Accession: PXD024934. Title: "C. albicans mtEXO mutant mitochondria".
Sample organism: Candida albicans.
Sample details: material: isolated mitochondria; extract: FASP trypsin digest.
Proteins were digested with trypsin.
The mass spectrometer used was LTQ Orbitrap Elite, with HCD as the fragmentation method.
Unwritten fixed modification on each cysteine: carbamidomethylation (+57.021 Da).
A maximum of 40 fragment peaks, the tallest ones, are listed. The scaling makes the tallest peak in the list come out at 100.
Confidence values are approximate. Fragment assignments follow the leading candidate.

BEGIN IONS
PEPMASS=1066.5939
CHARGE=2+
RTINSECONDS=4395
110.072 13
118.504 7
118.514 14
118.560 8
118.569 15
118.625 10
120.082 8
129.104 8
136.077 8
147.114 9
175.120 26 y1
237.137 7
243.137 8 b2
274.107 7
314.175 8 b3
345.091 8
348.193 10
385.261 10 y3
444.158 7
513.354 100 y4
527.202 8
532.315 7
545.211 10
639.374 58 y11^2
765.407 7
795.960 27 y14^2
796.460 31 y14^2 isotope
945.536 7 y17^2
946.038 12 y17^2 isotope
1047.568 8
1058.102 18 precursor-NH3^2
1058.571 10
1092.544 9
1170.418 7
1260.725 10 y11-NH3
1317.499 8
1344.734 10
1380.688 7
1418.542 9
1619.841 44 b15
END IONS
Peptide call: LEAIDAIEPPTRPTDKPLR
ID confidence: 90%
Mods: none; Elemental formula: C94H158N26O30; Calculated monoisotopic mass: 2131.1637 Da; Backbone bonds with an ion: 7 of 18; From protein: Elongation factor 1-alpha 1 (TEF1, P0CY35); Residues: 227-245; Taxon: Candida albicans; Neutral mass: 2131.173 Da; Order taken from the database: L1-E2, I4-D5, A6-E8, P9-D15, P17-L18